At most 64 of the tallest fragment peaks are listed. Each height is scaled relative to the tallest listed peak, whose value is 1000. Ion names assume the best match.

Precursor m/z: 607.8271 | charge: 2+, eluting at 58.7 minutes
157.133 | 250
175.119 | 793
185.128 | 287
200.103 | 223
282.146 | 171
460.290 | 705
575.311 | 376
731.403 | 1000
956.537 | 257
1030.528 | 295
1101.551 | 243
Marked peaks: 175.119: y1 +R, 460.290: y4 +ITA, 575.311: y5 +D, 731.403: y7 +GV, 1030.528: y10 +GNQ, 1101.551: y11 +A, 185.128: b2 +IA, 157.133: a2
Possible peptides:
1) IAGNQGVDITAR [99%]
Mods: none
Calculated monoisotopic mass: 1213.6415 Da
Intensity explained: 86%
From protein: Filamentous haemagglutinin FhaB/tRNA nuclease CdiA-like TPS domain-containing protein (PA2462, Q9I120)
Precursor neutral mass: 1213.640 Da
Stretches of unproven order: G3-Q5, G6-V7, I9-A11

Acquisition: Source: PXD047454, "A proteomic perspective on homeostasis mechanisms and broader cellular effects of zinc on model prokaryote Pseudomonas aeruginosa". organism=Pseudomonas aeruginosa PAO1. Cell pellets lysed in HEPES/SDS, benzonase, DTT/iodoacetamide, magnetic bead (SP3-like) clean-up, trypsin digestion; C18 nanoLC 240-min gradient on Q Exactive, DDA top10 and DIA 24 m/z windows. Peptides were generated by digestion with trypsin. Note that the instrument was Q Exactive.